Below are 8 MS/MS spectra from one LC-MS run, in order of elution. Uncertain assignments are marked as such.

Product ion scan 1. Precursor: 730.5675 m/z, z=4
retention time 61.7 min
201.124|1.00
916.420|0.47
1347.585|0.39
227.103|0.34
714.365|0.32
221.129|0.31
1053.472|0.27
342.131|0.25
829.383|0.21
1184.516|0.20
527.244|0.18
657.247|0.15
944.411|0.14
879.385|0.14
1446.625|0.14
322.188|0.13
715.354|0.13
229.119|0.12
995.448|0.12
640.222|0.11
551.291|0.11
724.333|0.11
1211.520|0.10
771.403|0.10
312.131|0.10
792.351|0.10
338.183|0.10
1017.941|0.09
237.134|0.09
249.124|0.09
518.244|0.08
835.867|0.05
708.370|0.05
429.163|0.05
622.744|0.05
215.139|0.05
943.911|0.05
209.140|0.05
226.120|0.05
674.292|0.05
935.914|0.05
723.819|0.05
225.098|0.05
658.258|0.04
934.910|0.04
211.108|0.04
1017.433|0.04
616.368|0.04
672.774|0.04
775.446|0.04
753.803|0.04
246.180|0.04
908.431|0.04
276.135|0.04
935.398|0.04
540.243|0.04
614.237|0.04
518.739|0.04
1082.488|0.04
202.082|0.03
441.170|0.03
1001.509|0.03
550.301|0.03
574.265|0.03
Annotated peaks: [(338.18, "y2 +YR"), (551.29, "y4 +NV"), (714.37, "y5 +Y"), (829.38, "y6 +D"), (916.42, "y7 +S"), (1053.47, "y8 +H"), (527.24, "y8^2+"), (1184.52, "y9 +M"), (1347.59, "y10 +Y"), (674.29, "y10^2+"), (1446.63, "y11 +V"), (723.82, "y11^2+"), (792.35, "y12^2+ +H"), (835.87, "y13^2+ +S"), (879.39, "y14^2+ +S"), (943.91, "y15^2+ +E"), (1017.43, "y16^2+ +F"), (229.12, "b2 +EV"), (518.24, "y8-H2O^2+"), (934.91, "y15-H2O^2+"), (935.40, "y15-NH3^2+"), (211.11, "b2-H2O"), (201.12, "a2"), (202.08, "internal-SN"), (209.14, "internal-HV-CO"), (225.10, "internal-SH"), (227.10, "internal-PE"), (237.13, "internal-HV"), (312.13, "internal-SSH"), (342.13, "internal-PED"), (429.16, "internal-PEDS"), (441.17, "internal-ESSH"), (540.24, "internal-YNVY"), (657.25, "internal-PEDSNN"), (944.41, "y15^2+ iso1"), (1017.94, "y16^2+ iso1")]
Top hit: EVPEDSNNFESSHVYMHSDYNVYR at M+1
Est. probability: 80%
Could also be: EVPEDSN(deam)NFESSHVYMHSDYNVYR 10%; EVPEDSNN(deam)FESSHVYMHSDYNVYR 10%
The extra dalton could be deamidation or an isotope peak.

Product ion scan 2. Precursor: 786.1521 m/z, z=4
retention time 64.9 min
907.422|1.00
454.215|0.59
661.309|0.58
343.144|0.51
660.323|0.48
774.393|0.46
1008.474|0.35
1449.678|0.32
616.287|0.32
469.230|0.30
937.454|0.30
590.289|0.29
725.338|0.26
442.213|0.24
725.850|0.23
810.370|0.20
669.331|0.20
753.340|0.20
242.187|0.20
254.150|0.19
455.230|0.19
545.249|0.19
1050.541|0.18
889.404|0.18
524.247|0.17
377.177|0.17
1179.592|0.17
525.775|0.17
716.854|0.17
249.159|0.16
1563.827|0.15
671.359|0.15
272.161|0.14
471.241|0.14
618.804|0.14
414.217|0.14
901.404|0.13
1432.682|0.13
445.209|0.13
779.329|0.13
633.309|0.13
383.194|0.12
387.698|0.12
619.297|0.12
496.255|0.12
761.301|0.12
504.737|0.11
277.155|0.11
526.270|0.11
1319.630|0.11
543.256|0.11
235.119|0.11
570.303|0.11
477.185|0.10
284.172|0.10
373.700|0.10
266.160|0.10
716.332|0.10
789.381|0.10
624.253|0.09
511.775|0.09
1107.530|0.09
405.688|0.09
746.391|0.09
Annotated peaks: [(284.17, "y2 +HK"), (545.25, "y4 +C(cam)T"), (616.29, "y5 +A"), (753.34, "y6 +H"), (377.18, "y6^2+"), (810.37, "y7 +G"), (405.69, "y7^2+"), (907.42, "y8 +P"), (454.22, "y8^2+"), (1008.47, "y9 +T"), (504.74, "y9^2+"), (1107.53, "y10 +V"), (1449.68, "y13 +PNM"), (725.34, "y13^2+"), (789.38, "y14^2+ +K"), (272.16, "b3 +ALS"), (524.25, "b5 +DH"), (661.31, "b6 +H"), (774.39, "b7 +I"), (387.70, "b7^2+"), (937.45, "b8 +Y"), (469.23, "b8^2+"), (1050.54, "b9 +L"), (525.78, "b9^2+"), (1179.59, "b10 +E"), (590.29, "b10^2+"), (618.80, "b11^2+ +G"), (669.33, "b12^2+ +T"), (1563.83, "b14 +LL"), (266.16, "y2-H2O"), (889.40, "y8-H2O"), (445.21, "y8-H2O^2+"), (716.33, "y13-H2O^2+"), (254.15, "b3-H2O"), (1319.63, "b12-H2O"), (660.32, "b12-H2O^2+"), (496.26, "a5"), (633.31, "a6"), (746.39, "a7"), (242.19, "internal-LK"), (249.16, "internal-IY-CO"), (277.16, "internal-IY"), (343.14, "internal-PNM"), (414.22, "internal-HIY"), (442.21, "internal-PNMV"), (471.24, "internal-KPNM"), (477.19, "internal-SDHH"), (543.26, "internal-PNMVT"), (624.25, "internal-PGHAC(cam)T")]
Top hit: ALSDHHIYLEGTLLKPNMVTPGHAC(cam)THK at M+1
Est. probability: 99%
Bonds covered: 19 of 27
Residues whose order the peaks leave open: A1-S3, D4-H5, P16-M18, C25-T26, H27-K28

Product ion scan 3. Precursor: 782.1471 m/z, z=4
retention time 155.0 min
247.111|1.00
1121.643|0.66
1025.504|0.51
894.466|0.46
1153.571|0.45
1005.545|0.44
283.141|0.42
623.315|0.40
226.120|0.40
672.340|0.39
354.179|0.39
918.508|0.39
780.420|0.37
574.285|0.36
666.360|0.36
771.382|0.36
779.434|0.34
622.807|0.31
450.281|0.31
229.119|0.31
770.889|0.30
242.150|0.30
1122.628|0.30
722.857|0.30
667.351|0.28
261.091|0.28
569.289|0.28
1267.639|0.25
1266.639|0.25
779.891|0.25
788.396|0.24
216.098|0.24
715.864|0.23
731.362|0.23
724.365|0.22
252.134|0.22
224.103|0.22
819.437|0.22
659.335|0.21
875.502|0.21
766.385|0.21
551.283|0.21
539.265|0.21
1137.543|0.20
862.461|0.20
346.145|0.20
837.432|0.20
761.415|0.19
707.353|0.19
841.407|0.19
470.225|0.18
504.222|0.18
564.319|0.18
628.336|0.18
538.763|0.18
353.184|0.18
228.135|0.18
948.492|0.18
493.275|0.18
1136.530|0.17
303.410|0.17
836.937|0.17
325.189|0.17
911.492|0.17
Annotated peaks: [(450.28, "y3 +FRK"), (666.36, "y5 +SE"), (779.43, "y6 +L"), (894.47, "y7 +D"), (1025.50, "y8 +M"), (1153.57, "y9 +Q"), (1266.64, "y10 +L"), (283.14, "b3 +NAP"), (1136.53, "y9-NH3"), (731.36, "b8-NH3"), (1137.54, "y9-NH3 iso1"), (1267.64, "y10 iso1")]
Top hit: NAPPPLASC(cam)LAHEAVSQLLQMDLSEFRK at M+3
Est. probability: 45%
Could also be: NAPPPLASC(cam)LAHEAVSQ(deam)LLQMDLSEFRK at M+2 20%; N(deam)APPPLASC(cam)LAHEAVSQLLQMDLSEFRK at M+2 20%
The extra dalton could be deamidation or an isotope peak.

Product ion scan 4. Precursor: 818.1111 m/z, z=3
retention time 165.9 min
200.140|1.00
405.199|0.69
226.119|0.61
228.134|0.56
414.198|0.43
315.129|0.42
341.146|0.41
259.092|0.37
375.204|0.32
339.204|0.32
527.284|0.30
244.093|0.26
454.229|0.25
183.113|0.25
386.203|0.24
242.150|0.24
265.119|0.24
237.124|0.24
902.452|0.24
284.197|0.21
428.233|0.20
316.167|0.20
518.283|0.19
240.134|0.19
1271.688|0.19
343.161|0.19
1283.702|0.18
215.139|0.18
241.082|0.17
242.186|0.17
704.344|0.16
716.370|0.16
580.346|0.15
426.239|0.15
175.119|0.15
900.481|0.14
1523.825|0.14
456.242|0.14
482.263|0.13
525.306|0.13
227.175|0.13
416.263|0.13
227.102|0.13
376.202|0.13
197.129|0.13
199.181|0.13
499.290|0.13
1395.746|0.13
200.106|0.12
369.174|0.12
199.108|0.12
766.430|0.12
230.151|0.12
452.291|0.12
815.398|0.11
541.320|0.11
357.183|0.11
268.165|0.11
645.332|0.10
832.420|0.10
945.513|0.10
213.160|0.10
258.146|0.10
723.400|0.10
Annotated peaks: [(405.20, "y3 +KEE"), (518.28, "y4 +L"), (832.42, "y6 +QW"), (945.51, "y7 +L"), (1283.70, "y10 +PQL"), (200.11, "b3 +AGA"), (315.13, "b4 +D"), (414.20, "b5 +V"), (527.28, "b6 +I"), (259.09, "y2-H2O"), (815.40, "y6-NH3"), (723.40, "b8-H2O"), (386.20, "a5"), (499.29, "a6"), (244.09, "internal-GAD"), (339.20, "internal-PQL"), (343.16, "internal-GADV"), (428.23, "internal-LQW"), (452.29, "internal-PQLL"), (580.35, "internal-PQLLQ"), (766.43, "internal-PQLLQW")]
Top hit: AGADVIITYYTPQLLQWLKEE at M+1
Est. probability: 90%
Bonds covered: 9 of 20
Residues whose order the peaks leave open: A1-A3, I7-T11, P12-L14, Q16-W17, K19-E21

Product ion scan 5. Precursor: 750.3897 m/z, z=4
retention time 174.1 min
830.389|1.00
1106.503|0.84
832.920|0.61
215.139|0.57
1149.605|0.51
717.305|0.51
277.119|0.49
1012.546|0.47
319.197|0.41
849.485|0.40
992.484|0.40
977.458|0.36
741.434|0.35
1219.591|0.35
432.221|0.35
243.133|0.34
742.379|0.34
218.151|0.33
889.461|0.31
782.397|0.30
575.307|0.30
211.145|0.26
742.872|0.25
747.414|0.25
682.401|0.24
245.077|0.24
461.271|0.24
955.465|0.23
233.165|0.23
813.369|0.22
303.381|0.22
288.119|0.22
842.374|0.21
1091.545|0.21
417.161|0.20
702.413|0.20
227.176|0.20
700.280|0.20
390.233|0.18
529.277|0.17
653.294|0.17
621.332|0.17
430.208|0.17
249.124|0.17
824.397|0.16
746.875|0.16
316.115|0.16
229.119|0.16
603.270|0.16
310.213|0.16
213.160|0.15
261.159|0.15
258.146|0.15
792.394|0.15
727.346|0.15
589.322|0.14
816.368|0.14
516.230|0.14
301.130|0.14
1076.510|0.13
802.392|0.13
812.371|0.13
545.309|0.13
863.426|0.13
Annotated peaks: [(218.15, "y2 +AK"), (319.20, "y3 +T"), (390.23, "y4 +A"), (461.27, "y5 +A"), (589.32, "y6 +Q"), (702.41, "y7 +L"), (849.49, "y8 +F"), (1012.55, "y9 +Y"), (1149.61, "y10 +H"), (575.31, "y10^2+"), (746.88, "y13^2+ +DEV"), (782.40, "y14^2+ +A"), (832.92, "y15^2+ +T"), (889.46, "y16^2+ +I"), (603.27, "b5"), (717.31, "b6 +N"), (830.39, "b7 +L"), (977.46, "b8 +F"), (1106.50, "b9 +E"), (1219.59, "b10 +I"), (824.40, "y15-NH3^2+"), (700.28, "b6-NH3"), (812.37, "b7-H2O"), (813.37, "b7-NH3"), (802.39, "a7"), (215.14, "internal-IT"), (227.18, "internal-II"), (229.12, "internal-EV"), (233.17, "internal-LF-CO"), (243.13, "internal-EI"), (245.08, "internal-DE"), (249.12, "internal-FE-CO"), (261.16, "internal-LF"), (277.12, "internal-FE"), (288.12, "internal-TAD"), (301.13, "internal-HY"), (316.12, "internal-ADE"), (417.16, "internal-TADE")]
Top hit: KSEEENLFEIITADEVHYFLQAATAK at M+2
Est. probability: 99%
Bonds covered: 18 of 25
Residues whose order the peaks leave open: K1-E5, D14-V16, A25-K26

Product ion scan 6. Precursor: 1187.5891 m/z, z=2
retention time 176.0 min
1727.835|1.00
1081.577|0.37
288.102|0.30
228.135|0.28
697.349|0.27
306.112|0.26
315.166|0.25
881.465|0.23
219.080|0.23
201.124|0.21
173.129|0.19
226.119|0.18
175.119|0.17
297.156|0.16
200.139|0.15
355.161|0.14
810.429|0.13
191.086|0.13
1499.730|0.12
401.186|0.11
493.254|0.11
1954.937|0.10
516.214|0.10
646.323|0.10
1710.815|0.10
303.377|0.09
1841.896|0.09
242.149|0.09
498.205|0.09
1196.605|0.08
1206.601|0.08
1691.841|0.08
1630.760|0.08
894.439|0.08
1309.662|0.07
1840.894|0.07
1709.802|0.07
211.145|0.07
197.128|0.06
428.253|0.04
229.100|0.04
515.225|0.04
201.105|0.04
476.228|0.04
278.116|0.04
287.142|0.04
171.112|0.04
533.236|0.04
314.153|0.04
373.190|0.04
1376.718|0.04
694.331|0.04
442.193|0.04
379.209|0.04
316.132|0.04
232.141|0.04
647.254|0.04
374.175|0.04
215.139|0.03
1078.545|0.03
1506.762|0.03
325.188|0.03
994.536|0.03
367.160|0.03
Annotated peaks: [(694.33, "y6"), (894.44, "y8 +TV"), (1078.55, "y10 +AL"), (1206.60, "y11 +Q"), (1376.72, "y13 +AV"), (1691.84, "y15 +WE"), (242.15, "b2 +IQ")]
Top hit: IQSPQEWEAVQALTVLEACMK
Est. probability: 70%

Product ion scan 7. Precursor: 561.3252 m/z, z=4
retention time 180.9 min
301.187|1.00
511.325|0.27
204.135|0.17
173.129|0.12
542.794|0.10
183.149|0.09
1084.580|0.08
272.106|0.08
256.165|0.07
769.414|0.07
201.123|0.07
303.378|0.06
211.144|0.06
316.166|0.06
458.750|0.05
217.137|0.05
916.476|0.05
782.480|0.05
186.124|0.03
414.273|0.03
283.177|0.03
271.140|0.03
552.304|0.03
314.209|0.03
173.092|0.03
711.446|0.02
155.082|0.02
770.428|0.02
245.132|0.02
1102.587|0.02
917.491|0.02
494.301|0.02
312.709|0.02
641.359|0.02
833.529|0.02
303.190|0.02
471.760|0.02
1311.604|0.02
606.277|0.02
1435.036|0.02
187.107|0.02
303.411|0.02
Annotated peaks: [(204.14, "y2 +GK"), (301.19, "y3 +P"), (414.27, "y4 +L"), (511.33, "y5 +P"), (256.17, "y5^2+"), (312.71, "y6^2+ +I"), (711.45, "y7 +S"), (782.48, "y8 +A"), (271.14, "b3 +AAQ"), (641.36, "b6 +KLE"), (769.41, "b7 +Q"), (916.48, "b8 +F"), (458.75, "b8^2+"), (1102.59, "b10 +VS"), (186.12, "y2-H2O"), (187.11, "y2-NH3"), (283.18, "y3-H2O"), (494.30, "b5-H2O"), (1084.58, "b10-H2O"), (542.79, "b10-H2O^2+"), (155.08, "internal-PG"), (173.13, "internal-SI-CO"), (183.15, "internal-IP-CO"), (201.12, "internal-SI"), (211.14, "internal-IP"), (217.14, "internal-LM-CO"), (245.13, "internal-LM"), (314.21, "internal-SIL")]
Top hit: AAQKLEQFVSILMASIPLPGK at M+1
Est. probability: 99%
Bonds covered: 12 of 20
Residues whose order the peaks leave open: A1-Q3, K4-E6, V9-S10, I11-M13, G20-K21

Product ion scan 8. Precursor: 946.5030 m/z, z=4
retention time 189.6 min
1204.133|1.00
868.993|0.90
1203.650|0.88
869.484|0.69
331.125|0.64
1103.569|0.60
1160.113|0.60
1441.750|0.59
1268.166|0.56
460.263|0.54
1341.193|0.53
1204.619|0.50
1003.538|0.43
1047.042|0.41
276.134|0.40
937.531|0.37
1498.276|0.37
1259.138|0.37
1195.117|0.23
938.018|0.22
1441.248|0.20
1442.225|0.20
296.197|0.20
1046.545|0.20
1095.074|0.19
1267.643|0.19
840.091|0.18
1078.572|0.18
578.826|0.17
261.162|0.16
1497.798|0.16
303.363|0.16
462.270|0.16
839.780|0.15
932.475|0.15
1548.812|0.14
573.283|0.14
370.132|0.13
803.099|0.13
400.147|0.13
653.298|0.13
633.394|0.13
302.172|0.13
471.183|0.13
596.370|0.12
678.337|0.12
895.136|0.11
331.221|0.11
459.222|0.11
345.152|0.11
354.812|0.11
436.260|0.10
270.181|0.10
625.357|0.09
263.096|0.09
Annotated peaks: [(331.22, "y2 +RR"), (460.26, "y3 +E"), (578.83, "y9^2+"), (868.99, "y14^2+"), (937.53, "y15^2+ +H"), (625.36, "y15^3+"), (1046.55, "y17^2+ +SM"), (1103.57, "y18^2+ +N"), (1160.11, "y19^2+ +I"), (1203.65, "y20^2+ +S"), (1267.64, "y21^2+ +Q"), (1341.19, "y22^2+ +F"), (1441.25, "y24^2+ +SL"), (1497.80, "y25^2+ +L"), (302.17, "b3 +SIT"), (1095.07, "y18-NH3^2+"), (1195.12, "y20-NH3^2+"), (1259.14, "y21-NH3^2+"), (261.16, "internal-LF"), (276.13, "internal-FQ"), (331.13, "internal-TND"), (1047.04, "y17^2+ iso1"), (1441.75, "y24^2+ iso1")]
Top hit: SITNDSAVLSLFQSINSMHPQLLELLNQLDERR at M+1
Est. probability: 80%
Could also be: SITN(deam)DSAVLSLFQSINSMHPQLLELLNQLDERR 10%
The extra dalton could be deamidation or an isotope peak.

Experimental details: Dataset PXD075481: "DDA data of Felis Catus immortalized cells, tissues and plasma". The sample was taken from Felis catus. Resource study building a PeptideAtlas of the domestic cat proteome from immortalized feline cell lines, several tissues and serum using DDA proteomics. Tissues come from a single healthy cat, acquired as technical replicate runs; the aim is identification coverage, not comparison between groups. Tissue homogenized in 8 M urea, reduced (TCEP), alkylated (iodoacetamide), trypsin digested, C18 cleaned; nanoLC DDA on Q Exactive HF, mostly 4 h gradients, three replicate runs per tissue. Recorded for this sample: material: brain tissue; health: healthy. For digestion, trypsin was used. Acquisition: HCD on Q Exactive HF.